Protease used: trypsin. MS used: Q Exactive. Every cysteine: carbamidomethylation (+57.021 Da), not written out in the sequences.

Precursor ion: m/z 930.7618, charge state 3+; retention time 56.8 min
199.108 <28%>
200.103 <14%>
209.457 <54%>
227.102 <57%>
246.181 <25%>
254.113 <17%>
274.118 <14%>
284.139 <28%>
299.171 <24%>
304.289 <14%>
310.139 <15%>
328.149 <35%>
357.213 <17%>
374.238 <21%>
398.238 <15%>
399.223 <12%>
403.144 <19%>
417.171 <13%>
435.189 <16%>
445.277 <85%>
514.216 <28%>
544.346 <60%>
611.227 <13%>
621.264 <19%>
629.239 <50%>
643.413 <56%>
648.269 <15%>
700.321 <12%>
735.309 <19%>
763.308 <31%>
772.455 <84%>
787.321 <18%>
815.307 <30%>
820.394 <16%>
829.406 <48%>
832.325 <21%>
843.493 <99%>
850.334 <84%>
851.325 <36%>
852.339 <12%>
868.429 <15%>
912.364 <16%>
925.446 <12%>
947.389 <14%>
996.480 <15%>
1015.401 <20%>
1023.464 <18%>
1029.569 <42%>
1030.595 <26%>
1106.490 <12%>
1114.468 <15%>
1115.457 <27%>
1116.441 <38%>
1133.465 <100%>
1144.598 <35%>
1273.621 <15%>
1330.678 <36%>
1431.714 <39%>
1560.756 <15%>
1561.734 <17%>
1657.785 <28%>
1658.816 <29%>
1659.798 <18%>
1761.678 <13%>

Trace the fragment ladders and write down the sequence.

In neutral form, the 3+ precursor at m/z 930.7618 has a mass of 2789.264 Da.

Stepping through the y ions from the C-terminus, beginning from water plus a proton (19.018):
y2 246.181: +227.163 = tentatively K + V, order unknown
y3 374.238: +128.057 = Q
y4 445.277: +71.039 = A
y5 544.346: +99.069 = V
y6 643.413: +99.067 = V
y7 772.455: +129.042 = E
y8 843.493: +71.038 = A
y9 1029.569: +186.076 = W
y10 1144.598: +115.029 = D
y ion 1330.678: +186.080 = tentatively W, or A + D, or E + G, order unknown
y ion 1431.714: +101.036 = T
y ion 1560.756: +129.042 = E
MH+ minus the last y ion: 1229.51 = a gap that this step does not resolve

In the b series, reading runs from the N-terminus and begins at a proton (1.007):
b ion 435.189: +434.182 = a gap that this step does not resolve
b ion 621.264: +186.075 = W
b ion 735.309: +114.045 = N
b ion 850.334: +115.025 = D
b ion 947.389: +97.055 = P
b ion 1133.465: +186.076 = W

Given the precursor mass, the b ion at 1133.465 and the y ion at 1560.756 break bonds that are 97.06 apart: P

Putting the steps together: <gap 434.182>WNDPWPET<gap 186.080>DWAEVVAQ<gap 227.163>. This is not a full sequence.

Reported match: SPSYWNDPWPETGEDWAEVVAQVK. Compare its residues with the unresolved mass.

SPSY weighs 434.180, for the gap of 434.182.
GE weighs 186.064, for the gap of 186.080.
VK weighs 227.163, for the gap of 227.163.
Calculated mass 2789.261 Da; observed 2789.264 Da.

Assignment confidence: high, 99%
Fragment annotation: internal-PE-CO at 199.11, internal-AQ at 200.10, internal-PE at 227.10, y(2) at 246.18, b(3)-H2O at 254.11, internal-PW at 284.14, internal-VAQ at 299.17, internal-PET-H2O at 310.14, internal-PET at 328.15, y(3)-NH3 at 357.21, y(3) at 374.24, internal-VVAQ at 398.24, internal-AEVV at 399.22, internal-TGED at 403.14, b(4)-H2O at 417.17, b(4) at 435.19, y(4) at 445.28, internal-PETGE at 514.22, y(5) at 544.35, b(5) at 621.26, internal-PETGED at 629.24, y(6) at 643.41, b(6) at 735.31, internal-PSYWND at 763.31, y(7) at 772.46, y(15)-H2O^2 at 820.39, y(15)^2 at 829.41, b(7)-H2O at 832.33, y(8) at 843.49, b(7) at 850.33, b(8) at 947.39, y(9) at 1029.57, b(9)-H2O at 1115.46, b(9)-NH3 at 1116.44, b(9) at 1133.47, y(10) at 1144.60, y(12) at 1330.68, y(13) at 1431.71, y(14) at 1560.76, y(15) at 1657.79, b(15) at 1761.68